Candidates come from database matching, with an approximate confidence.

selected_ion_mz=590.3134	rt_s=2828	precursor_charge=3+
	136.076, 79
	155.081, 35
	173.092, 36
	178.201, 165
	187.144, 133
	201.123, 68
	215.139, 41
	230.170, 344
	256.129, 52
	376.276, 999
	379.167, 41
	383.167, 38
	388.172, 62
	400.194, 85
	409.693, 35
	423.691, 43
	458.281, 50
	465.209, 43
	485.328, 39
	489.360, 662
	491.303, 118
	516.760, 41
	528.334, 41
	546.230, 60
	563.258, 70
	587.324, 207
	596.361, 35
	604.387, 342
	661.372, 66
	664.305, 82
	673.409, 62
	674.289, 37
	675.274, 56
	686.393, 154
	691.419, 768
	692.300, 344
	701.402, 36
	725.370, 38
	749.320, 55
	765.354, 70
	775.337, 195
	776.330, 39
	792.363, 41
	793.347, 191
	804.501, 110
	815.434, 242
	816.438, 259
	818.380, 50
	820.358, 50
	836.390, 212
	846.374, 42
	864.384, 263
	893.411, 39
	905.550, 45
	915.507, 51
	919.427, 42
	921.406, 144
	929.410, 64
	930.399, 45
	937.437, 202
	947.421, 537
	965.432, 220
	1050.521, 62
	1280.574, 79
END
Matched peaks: 136.076 is imm(Y), 155.081 is internal TA-H2O, 173.092 is internal TA, 187.144 is internal TL-CO, 201.123 is internal LS, 215.139 is internal TL, 230.170 is tag ion, 376.276 is y1, 383.167 is b3-NH3, 388.172 is b6-H2O++, 400.194 is b3, 423.691 is b7-H2O++, 489.360 is y2, 546.230 is b4-NH3, 563.258 is b4, 604.387 is y3, 664.305 is a5, 673.409 is y4-H2O, 674.289 is b5-H2O, 675.274 is b5-NH3, 691.419 is y4, 692.300 is b5, 765.354 is a6, 775.337 is b6-H2O, 793.347 is b6, 804.501 is y5, 836.390 is a7, 846.374 is b7-H2O, 864.384 is b7, 905.550 is y6, 937.437 is a8, 947.421 is b8-H2O, 965.432 is b8, 1280.574 is b11
Possible sequences:
1. QRDYETATLSDIK(+229.16) | 0.99
Modifications: a TMT 6/10/11-plex tag on K13 | Formula: C73[13C]4H126N19[15N]O27 | Monoisotopic mass: 1767.9206 Da | Bonds covered: 10 of 12 | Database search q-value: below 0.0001 | Organism: Mus musculus | Neutral mass: 1767.918 Da | Residues whose order the peaks leave open: Q1-D3

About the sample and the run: Organism of origin: Mus musculus. Conditions of this sample: run type: fraction series; material: liver; genotype: Hlcs floxed; time: 24 h fasted; tmt mix: eGFP-injected control and iCre-injected Hlcs liver knockout; fraction: 12. Peptides were produced with trypsin as the protease. Tandem mass spectra were obtained on Orbitrap Fusion Lumos by means of HCD fragmentation.